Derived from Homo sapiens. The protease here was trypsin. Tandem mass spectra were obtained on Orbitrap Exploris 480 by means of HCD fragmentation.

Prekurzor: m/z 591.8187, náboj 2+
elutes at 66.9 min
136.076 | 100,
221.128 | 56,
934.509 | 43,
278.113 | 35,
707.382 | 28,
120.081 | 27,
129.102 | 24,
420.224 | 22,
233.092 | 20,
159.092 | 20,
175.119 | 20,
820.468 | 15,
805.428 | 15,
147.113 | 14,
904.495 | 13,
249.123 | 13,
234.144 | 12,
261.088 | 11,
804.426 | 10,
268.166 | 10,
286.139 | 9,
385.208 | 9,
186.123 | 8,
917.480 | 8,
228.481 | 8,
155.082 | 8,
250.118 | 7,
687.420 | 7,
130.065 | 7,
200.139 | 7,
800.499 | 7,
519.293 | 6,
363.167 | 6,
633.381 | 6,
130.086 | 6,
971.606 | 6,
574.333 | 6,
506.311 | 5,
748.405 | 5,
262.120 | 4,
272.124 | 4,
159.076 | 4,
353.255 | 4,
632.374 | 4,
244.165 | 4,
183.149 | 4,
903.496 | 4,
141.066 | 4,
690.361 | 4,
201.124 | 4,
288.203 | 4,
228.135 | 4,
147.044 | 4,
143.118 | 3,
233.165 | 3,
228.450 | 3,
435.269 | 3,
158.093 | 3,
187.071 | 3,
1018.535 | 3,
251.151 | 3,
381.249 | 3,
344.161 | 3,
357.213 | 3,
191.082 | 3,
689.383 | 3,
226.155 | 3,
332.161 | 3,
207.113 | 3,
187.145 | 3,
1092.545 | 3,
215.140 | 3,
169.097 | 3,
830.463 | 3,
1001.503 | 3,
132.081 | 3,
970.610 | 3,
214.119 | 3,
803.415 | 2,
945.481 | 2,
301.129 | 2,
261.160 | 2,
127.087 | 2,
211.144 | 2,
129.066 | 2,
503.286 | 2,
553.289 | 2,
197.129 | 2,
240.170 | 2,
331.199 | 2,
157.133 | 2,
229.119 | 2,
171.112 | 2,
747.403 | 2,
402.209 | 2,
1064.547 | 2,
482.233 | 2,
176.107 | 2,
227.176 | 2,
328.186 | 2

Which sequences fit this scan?
TFNLNSAFIR - 99%

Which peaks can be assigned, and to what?
221.128 = a2, 934.509 = y8, 707.382 = y6, 120.081 = imm F, 175.119 = y1, 820.468 = y7, 249.123 = b2, 917.480 = y8-NH3, 363.167 = b3, 506.311 = y4, 690.361 = y6-NH3, 288.203 = y2, 435.269 = y3, 158.093 = y1-NH3, 1064.547 = y9-NH3
Probably co-isolated: YNVGDLVWSK, charge 2, m/z 590.80; its peaks: 147.113 = y1, 234.144 = y2, 278.113 = b2, 420.224 = y3, 519.293 = y4, 632.374 = y5, 747.403 = y6, 804.426 = y7, 903.496 = y8